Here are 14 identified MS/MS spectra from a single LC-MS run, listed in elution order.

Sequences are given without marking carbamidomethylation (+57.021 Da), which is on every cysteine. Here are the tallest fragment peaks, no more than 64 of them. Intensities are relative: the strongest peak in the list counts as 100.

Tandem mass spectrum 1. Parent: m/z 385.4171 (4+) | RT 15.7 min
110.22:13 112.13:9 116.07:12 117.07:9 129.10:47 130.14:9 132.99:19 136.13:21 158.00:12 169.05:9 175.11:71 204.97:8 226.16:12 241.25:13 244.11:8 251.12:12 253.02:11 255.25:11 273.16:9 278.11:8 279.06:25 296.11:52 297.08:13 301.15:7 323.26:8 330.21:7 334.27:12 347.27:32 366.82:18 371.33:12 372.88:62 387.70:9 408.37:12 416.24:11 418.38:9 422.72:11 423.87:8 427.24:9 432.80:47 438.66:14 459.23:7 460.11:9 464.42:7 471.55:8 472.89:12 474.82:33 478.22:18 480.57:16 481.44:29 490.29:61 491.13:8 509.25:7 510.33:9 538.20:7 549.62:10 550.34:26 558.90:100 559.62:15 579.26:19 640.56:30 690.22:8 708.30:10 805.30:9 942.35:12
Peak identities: {"175.11": "y_1 +R", "347.27": "y_3 +GD", "478.22": "y_4 +M", "579.26": "y_5 +T", "708.30": "y_6 +E", "432.80": "y_7^2 +R", "490.29": "y_8^2 +D", "558.90": "y_9^2 +H", "372.88": "y_9^3", "640.56": "y_10^2 +Y", "416.24": "b_6^2", "278.11": "b_6^3", "273.16": "y_2-NH3", "330.21": "y_3-NH3", "460.11": "y_4-H2O", "942.35": "b_7-H2O", "480.57": "b_7^2 or y_11^3", "110.22": "imm. H", "136.13": "imm. Y"}
Sequences that fit:
1. VCYHDRETMGDR, very strong
Molecular formula: C61H95N21O22S2; Precursor error: -0.6 ppm

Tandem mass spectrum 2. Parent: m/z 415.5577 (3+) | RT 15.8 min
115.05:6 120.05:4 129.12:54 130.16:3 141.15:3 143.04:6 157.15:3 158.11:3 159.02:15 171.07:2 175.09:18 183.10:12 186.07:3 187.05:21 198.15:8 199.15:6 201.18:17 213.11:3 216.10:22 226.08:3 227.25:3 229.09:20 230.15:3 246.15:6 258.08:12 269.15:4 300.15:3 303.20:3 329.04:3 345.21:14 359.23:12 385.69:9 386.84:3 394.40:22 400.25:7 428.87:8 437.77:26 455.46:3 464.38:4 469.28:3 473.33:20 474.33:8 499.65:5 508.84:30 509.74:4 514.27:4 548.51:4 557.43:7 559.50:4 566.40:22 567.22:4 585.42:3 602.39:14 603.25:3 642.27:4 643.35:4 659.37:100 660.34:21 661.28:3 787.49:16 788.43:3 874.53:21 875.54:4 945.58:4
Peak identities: {"175.09": "y_1 +R", "246.15": "y_2 +A", "345.21": "y_3 +V", "602.39": "y_5 +QE", "659.37": "y_6 +G", "787.49": "y_7 +K", "394.40": "y_7^2", "874.53": "y_8 +S", "437.77": "y_8^2", "945.58": "y_9 +A", "473.33": "y_9^2", "508.84": "y_10^2 +A", "566.40": "y_11^2 +D", "229.09": "b_2 +ID", "300.15": "b_3 +A", "157.15": "y_1-H2O", "158.11": "y_1-NH3", "428.87": "y_8-H2O^2", "201.18": "a_2", "603.25": "y_5+i", "660.34": "y_6+i", "788.43": "y_7+i", "875.54": "y_8+i"}
Sequences that fit:
1. IDAASKGQEVAR, very strong
Molecular formula: C51H89N17O19; Precursor error: -0.6 ppm

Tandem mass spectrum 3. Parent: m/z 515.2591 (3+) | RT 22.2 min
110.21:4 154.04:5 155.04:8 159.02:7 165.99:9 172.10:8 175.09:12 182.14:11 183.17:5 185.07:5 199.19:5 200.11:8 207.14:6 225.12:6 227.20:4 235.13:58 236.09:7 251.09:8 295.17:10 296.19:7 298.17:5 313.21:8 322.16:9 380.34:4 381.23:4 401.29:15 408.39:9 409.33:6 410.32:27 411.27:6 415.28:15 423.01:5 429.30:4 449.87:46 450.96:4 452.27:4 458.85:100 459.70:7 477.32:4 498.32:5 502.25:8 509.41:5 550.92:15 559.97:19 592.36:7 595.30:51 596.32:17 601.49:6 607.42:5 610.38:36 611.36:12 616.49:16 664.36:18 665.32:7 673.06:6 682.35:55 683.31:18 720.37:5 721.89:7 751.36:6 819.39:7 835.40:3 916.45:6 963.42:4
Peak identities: {"175.09": "y_1 +R", "498.32": "y_4 +GHE", "595.30": "y_5 +P", "682.35": "y_6 +S", "819.39": "y_7 +H", "410.32": "y_7^2", "916.45": "y_8 +P", "458.85": "y_8^2", "559.97": "y_10^2 +SD", "616.49": "y_11^2 +L", "673.06": "y_12^2 +L", "200.11": "b_2 +QA", "313.21": "b_3 +L", "401.29": "y_7-H2O^2", "449.87": "y_8-H2O^2", "550.92": "y_10-H2O^2", "182.14": "b_2-H2O", "295.17": "b_3-H2O", "610.38": "b_6-H2O", "172.10": "a_2", "408.39": "b_4-H2O or b_12-H2O^3", "110.21": "imm. H", "596.32": "y_5+i", "683.31": "y_6+i"}
Sequences that fit:
1. QALLSDPHSPGHER, very strong
Molecular formula: C65H102N22O22; Precursor error: +1.0 ppm

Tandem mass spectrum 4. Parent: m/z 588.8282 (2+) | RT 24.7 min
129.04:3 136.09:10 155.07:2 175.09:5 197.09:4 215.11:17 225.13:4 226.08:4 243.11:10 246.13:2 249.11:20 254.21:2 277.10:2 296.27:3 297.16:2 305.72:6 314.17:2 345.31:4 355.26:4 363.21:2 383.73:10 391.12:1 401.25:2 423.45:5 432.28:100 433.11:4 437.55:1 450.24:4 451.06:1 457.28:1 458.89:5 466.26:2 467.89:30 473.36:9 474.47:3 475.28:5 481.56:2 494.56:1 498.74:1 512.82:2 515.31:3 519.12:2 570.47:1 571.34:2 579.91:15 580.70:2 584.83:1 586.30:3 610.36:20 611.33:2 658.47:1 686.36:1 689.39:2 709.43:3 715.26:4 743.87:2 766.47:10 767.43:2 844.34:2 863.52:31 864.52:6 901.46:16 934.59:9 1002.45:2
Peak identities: {"175.09": "y_1 +R", "246.13": "y_2 +A", "345.31": "y_3 +V", "473.36": "y_4 +Q", "610.36": "y_5 +H", "305.72": "y_5^2", "709.43": "y_6 +V", "355.26": "y_6^2", "766.47": "y_7 +G", "383.73": "y_7^2", "863.52": "y_8 +P", "432.28": "y_8^2", "934.59": "y_9 +A", "467.89": "y_9^2", "243.11": "b_2 +EI", "1002.45": "b_10", "225.13": "b_2-H2O", "296.27": "b_3-H2O", "450.24": "b_5-H2O", "215.11": "a_2", "579.91": "precursor-H2O^2", "451.06": "b_5-H2O+i", "474.47": "y_4+i", "611.33": "y_5+i", "767.43": "y_7+i", "864.52": "y_8+i"}
Sequences that fit:
1. EIAPGVHQVAR, very strong
Molecular formula: C51H85N17O15; Precursor error: +0.6 ppm

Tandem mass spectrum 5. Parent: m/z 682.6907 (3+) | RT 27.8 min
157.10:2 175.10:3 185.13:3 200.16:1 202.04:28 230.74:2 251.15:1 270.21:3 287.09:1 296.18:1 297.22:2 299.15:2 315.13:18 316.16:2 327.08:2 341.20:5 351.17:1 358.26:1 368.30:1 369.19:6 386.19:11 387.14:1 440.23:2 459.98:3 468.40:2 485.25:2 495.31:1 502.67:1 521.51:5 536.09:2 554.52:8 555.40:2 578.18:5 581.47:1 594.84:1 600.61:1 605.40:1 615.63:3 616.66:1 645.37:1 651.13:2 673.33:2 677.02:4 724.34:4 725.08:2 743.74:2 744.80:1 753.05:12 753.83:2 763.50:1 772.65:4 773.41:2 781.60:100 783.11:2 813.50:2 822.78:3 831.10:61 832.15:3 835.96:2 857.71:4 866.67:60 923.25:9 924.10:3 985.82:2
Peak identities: {"175.10": "y_1 +R", "724.34": "y_12^2", "753.05": "y_13^2 +G", "781.60": "y_14^2 +G", "831.10": "y_15^2 +V", "554.52": "y_15^3", "866.67": "y_16^2 +A", "923.25": "y_17^2 +L", "202.04": "b_2 +SN", "315.13": "b_3 +L", "386.19": "b_4 +A", "485.25": "b_5 +V", "157.10": "y_1-H2O", "673.33": "y_5-NH3", "369.19": "b_4-NH3", "387.14": "b_4+i"}
Sequences that fit:
1. SNLAVGGSAQKTELTERER, very strong
Molecular formula: C83H144N28O32; Precursor error: +0.1 ppm

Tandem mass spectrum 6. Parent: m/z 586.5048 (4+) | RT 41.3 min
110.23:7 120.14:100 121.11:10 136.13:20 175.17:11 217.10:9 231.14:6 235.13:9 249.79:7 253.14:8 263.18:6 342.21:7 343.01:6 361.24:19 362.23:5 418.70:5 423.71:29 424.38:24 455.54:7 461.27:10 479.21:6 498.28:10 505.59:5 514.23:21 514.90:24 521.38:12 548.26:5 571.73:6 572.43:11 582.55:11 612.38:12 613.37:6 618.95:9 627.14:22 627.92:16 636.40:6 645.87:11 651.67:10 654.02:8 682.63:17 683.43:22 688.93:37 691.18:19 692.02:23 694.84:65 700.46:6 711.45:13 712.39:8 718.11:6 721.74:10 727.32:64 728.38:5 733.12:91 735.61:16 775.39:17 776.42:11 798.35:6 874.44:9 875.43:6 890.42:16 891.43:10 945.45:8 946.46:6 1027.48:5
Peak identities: {"175.17": "y_1 +R", "361.24": "y_2 +W", "498.28": "y_3 +H", "249.79": "y_3^2", "612.38": "y_4 +N", "775.39": "y_5 +Y", "890.42": "y_6 +D", "1027.48": "y_7 +H", "514.23": "y_7^2", "571.73": "y_8^2 +D", "424.38": "y_9^3 +Q", "735.61": "y_11^2 +AQ", "651.67": "y_14^3 +RYY", "733.12": "y_16^3 +DE", "263.18": "b_2 +FD", "548.26": "b_4 +ER", "711.45": "b_5 +Y", "874.44": "b_6 +Y", "945.45": "b_7 +A", "727.32": "b_11^2", "235.13": "a_2", "110.23": "imm. H", "120.14": "imm. F", "136.13": "imm. Y", "362.23": "y_2+i", "613.37": "y_4+i", "712.39": "b_5+i", "776.42": "y_5+i", "875.43": "b_6+i", "891.43": "y_6+i", "946.46": "b_7+i"}
Sequences that fit:
1. FDERYYAQQDHDYNHWR, very strong
Molecular formula: C105H135N31O32; Precursor error: +0.5 ppm

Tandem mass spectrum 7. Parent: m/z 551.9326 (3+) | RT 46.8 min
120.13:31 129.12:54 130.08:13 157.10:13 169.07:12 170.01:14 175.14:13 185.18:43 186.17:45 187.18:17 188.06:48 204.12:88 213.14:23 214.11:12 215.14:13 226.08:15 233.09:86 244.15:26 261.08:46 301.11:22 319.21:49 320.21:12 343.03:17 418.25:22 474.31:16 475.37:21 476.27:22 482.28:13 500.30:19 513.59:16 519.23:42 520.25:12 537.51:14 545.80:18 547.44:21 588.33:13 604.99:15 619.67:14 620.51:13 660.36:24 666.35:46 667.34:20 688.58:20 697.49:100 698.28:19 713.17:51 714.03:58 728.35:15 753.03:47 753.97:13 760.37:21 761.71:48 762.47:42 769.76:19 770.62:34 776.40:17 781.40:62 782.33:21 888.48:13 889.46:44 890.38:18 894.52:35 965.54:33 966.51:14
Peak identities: {"204.12": "y_2 +GK", "319.21": "y_3 +D", "418.25": "y_4 +V", "519.23": "y_5 +T", "666.35": "y_6 +F", "781.40": "y_7 +D", "894.52": "y_8 +I", "965.54": "y_9 +A", "547.44": "y_10^2 +K", "604.99": "y_11^2 +D", "697.49": "y_13^2 +GQ", "761.71": "y_14^2 +E", "261.08": "b_2 +ME", "760.37": "b_7", "129.12": "y_1-H2O", "186.17": "y_2-H2O", "233.09": "a_2", "301.11": "y_3-H2O or b_3-NH3", "120.13": "imm. F", "520.25": "y_5+i", "667.34": "y_6+i", "782.33": "y_7+i", "966.51": "y_9+i"}
Sequences that fit:
1. MEGQDKAIDFTVDGK, very strong
Molecular formula: C70H112N18O26S; Precursor error: +2.6 ppm

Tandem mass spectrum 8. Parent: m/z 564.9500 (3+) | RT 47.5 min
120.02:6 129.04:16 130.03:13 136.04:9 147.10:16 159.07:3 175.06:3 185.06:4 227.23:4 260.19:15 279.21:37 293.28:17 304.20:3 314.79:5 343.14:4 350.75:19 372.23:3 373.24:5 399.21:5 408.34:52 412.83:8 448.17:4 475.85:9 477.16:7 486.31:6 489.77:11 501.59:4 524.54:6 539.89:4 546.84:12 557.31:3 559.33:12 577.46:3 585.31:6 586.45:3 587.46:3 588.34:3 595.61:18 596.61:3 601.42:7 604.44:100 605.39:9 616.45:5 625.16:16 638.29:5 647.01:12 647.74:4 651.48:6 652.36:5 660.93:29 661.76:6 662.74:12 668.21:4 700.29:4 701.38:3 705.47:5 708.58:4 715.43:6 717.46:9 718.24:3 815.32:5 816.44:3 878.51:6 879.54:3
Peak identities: {"147.10": "y_1 +K", "260.19": "y_2 +L", "486.31": "y_4 +IL", "601.42": "y_5 +D", "715.43": "y_6 +N", "878.51": "y_7 +Y", "304.20": "b_2 +FR", "448.17": "b_4 +SG", "585.31": "b_5 +H", "293.28": "b_5^2", "700.29": "b_6 +D", "350.75": "b_6^2", "815.32": "b_7 +D", "408.34": "b_7^2", "489.77": "b_8^2 +Y", "546.84": "b_9^2 +N", "604.44": "b_10^2 +D", "660.93": "b_11^2 +I", "717.46": "b_12^2 +L", "129.04": "y_1-H2O", "559.33": "precursor-H2O^3", "136.04": "imm. Y", "816.44": "b_7+i", "879.54": "y_7+i"}
Sequences that fit:
1. FRSGHDDYNDILLK, very strong
Molecular formula: C75H113N21O24; Precursor error: +0.8 ppm

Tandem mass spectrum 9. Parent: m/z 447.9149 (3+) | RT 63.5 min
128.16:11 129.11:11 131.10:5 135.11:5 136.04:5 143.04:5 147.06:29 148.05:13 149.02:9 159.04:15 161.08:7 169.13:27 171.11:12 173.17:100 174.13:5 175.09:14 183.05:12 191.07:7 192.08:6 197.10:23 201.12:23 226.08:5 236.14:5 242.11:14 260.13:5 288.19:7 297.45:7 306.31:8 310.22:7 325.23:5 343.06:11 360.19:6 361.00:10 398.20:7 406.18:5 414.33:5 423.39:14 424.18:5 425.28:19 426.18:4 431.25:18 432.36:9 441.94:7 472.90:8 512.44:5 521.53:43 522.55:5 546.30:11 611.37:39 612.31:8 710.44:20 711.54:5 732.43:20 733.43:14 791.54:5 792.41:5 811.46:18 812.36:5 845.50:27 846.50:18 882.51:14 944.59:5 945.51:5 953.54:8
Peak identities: {"175.09": "y_1 +R", "288.19": "y_2 +L", "425.28": "y_3 +H", "611.37": "y_4 +W", "306.31": "y_4^2", "710.44": "y_5 +V", "811.46": "y_6 +T", "406.18": "y_6^2", "882.51": "y_7 +A", "953.54": "y_8 +A", "201.12": "b_2 +SL", "183.05": "b_2-H2O", "173.17": "a_2", "159.04": "imm. W", "426.18": "y_3+i", "612.31": "y_4+i", "711.54": "y_5+i", "812.36": "y_6+i"}
Sequences that fit:
1. SLTSAATVWHLR, very strong
Molecular formula: C60H96N18O17; Precursor error: +2.1 ppm

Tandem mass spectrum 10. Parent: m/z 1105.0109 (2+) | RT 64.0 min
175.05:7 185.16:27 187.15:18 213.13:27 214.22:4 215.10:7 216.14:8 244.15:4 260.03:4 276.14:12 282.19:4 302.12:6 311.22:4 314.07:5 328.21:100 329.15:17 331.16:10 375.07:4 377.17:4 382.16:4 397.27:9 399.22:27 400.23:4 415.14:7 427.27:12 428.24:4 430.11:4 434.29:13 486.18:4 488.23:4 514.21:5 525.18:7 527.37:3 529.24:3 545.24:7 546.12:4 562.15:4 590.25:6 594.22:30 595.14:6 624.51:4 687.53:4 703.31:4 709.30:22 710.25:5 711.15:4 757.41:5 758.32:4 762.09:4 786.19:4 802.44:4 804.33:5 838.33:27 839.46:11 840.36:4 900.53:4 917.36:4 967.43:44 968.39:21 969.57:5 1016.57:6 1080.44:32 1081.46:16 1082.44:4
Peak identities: {"175.05": "y_1 +R", "276.14": "y_2 +T", "377.17": "y_3 +T", "434.29": "y_4 +G", "594.22": "y_5 +C", "709.30": "y_6 +D", "838.33": "y_7 +E", "967.43": "y_8 +E", "1080.44": "y_9 +I", "213.13": "b_2 +LV", "328.21": "b_3 +D", "427.27": "b_4 +V", "514.21": "b_5 +S", "757.41": "b_7 +QD", "917.36": "b_8 +C", "1016.57": "b_9 +V", "185.16": "a_2", "399.22": "a_4", "428.24": "b_4+i", "595.14": "y_5+i", "710.25": "y_6+i", "839.46": "y_7+i", "968.39": "y_8+i", "1081.46": "y_9+i"}
Sequences that fit:
1. LVDVSQDCVIIEEDCGTTR, very strong
Molecular formula: C89H149N25O36S2; Precursor error: +1.5 ppm

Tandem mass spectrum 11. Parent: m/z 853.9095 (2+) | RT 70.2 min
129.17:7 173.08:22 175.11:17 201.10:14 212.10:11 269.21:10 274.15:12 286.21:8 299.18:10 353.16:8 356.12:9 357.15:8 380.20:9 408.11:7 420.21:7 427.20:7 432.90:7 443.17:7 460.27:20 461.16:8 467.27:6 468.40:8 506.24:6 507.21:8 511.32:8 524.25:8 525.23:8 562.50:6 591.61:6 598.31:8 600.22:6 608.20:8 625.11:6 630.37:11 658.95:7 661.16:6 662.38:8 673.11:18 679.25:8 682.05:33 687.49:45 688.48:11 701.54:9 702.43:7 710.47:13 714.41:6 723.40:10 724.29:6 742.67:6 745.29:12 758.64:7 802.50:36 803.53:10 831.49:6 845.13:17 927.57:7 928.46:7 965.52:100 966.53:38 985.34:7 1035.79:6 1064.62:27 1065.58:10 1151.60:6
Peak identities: {"175.11": "y_1 +R", "274.15": "y_2 +V", "460.27": "y_3 +W", "630.37": "y_5 +GL", "687.49": "y_6 +G", "802.50": "y_7 +D", "965.52": "y_8 +Y", "1064.62": "y_9 +V", "1151.60": "y_10 +S", "682.05": "y_12^2 +PN", "710.47": "y_13^2 +G", "201.10": "b_2 +AE", "443.17": "y_3-NH3", "701.54": "y_13-H2O^2", "173.08": "a_2", "714.41": "a_8", "845.13": "precursor-H2O^2", "461.16": "y_3+i", "688.48": "y_6+i", "803.53": "y_7+i", "966.53": "y_8+i", "1065.58": "y_9+i"}
Sequences that fit:
1. AESGPNSVYDGGLWVR, very strong
Molecular formula: C75H111N21O25; Precursor error: -0.9 ppm

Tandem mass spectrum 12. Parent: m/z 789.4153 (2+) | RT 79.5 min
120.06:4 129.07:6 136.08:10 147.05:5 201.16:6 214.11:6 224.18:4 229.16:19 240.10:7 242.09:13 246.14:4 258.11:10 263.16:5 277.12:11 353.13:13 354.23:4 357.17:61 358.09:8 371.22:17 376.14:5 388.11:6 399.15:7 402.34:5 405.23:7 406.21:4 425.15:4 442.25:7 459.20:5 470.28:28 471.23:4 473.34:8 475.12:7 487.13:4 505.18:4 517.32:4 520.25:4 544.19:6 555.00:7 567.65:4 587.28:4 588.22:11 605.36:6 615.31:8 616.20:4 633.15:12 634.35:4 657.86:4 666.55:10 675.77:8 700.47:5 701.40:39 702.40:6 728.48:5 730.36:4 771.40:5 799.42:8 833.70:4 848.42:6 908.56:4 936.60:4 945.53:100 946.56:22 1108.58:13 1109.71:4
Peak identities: {"147.05": "y_1 +K", "402.34": "y_4 +ALA", "517.32": "y_5 +D", "701.40": "y_7 +PS", "848.42": "y_8 +F", "945.53": "y_9 +P", "473.34": "y_9^2", "1108.58": "y_10 +Y", "555.00": "y_10^2", "675.77": "y_12^2 +QL", "229.16": "b_2 +VE", "357.17": "b_3 +Q", "470.28": "b_4 +L", "633.15": "b_5 +Y", "730.36": "b_6 +P", "129.07": "y_1-H2O", "587.28": "y_6-NH3", "666.55": "y_12-H2O^2", "615.31": "b_5-H2O", "442.25": "a_4", "605.36": "a_5", "120.06": "imm. F", "136.08": "imm. Y", "358.09": "b_3+i", "471.23": "b_4+i", "616.20": "b_5-H2O+i", "634.35": "b_5+i", "946.56": "y_9+i", "1109.71": "y_10+i"}
Sequences that fit:
1. VEQLYPFPSDALAK, very strong
Molecular formula: C74H112N16O22; Precursor error: +1.5 ppm

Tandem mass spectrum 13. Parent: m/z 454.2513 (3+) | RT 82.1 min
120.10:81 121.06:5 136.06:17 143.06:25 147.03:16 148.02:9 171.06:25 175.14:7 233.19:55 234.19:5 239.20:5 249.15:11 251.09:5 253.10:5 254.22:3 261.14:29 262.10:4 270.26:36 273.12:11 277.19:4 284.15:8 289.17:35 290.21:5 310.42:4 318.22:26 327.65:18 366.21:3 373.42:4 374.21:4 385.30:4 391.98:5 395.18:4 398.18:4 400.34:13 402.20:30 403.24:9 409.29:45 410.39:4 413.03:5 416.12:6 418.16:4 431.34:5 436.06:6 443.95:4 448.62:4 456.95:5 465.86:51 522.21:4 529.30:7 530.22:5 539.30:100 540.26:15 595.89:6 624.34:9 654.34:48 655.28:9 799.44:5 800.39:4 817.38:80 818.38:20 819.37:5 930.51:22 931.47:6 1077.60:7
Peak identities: {"175.14": "y_1 +R", "289.17": "y_3 +GG", "402.20": "y_4 +L", "539.30": "y_5 +H", "270.26": "y_5^2", "654.34": "y_6 +D", "327.65": "y_6^2", "817.38": "y_7 +Y", "409.29": "y_7^2", "930.51": "y_8 +L", "465.86": "y_8^2", "1077.60": "y_9 +F", "595.89": "y_10^2 +L", "624.34": "y_11^2 +G", "171.06": "b_2 +LG", "284.15": "b_3 +L", "431.34": "b_4 +F", "385.30": "y_4-NH3", "400.34": "y_7-H2O^2", "143.06": "a_2", "273.12": "y_7^3 or b_5^2", "120.10": "imm. F", "136.06": "imm. Y", "403.24": "y_4+i", "540.26": "y_5+i", "655.28": "y_6+i", "818.38": "y_7+i", "931.47": "y_8+i"}
Sequences that fit:
1. LGLFLYDHLGGR, very strong
Molecular formula: C64H97N17O16; Precursor error: +1.6 ppm

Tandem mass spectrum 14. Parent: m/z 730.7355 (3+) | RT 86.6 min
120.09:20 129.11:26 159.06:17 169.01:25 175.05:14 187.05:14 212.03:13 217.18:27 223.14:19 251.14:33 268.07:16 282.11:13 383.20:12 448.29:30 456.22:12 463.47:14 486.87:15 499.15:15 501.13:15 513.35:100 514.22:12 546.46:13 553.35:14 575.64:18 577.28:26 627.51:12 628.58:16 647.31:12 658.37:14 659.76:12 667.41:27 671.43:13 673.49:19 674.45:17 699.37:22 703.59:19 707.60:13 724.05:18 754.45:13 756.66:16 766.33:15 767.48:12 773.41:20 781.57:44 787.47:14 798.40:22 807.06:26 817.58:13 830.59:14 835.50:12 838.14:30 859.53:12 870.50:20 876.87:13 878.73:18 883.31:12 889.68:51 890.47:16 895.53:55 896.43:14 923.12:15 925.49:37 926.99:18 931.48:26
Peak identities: {"175.05": "y_1 +R", "513.35": "y_5", "699.37": "y_7 +AD", "798.40": "y_8 +V", "895.53": "y_9 +P", "169.01": "b_2 +AP", "282.11": "b_3 +L", "925.49": "b_9", "830.59": "b_17-H2O^2", "577.28": "b_6 or b_11^2", "514.22": "y_5+i", "896.43": "y_9+i"}
Sequences that fit:
1. APLVPVYANVEAAPVADPGAIR, strong
Molecular formula: C100H160N26O29; Precursor error: +0.1 ppm

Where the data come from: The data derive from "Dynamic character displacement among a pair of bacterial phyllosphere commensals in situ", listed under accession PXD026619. Species listed for the study: Rhizobium sp. Leaf68 and Sphingomonas sp. Leaf257. Protease for the digest: trypsin. Data were collected with HCD fragmentation on Orbitrap Fusion. Fragment tolerance: 0.5 m/z.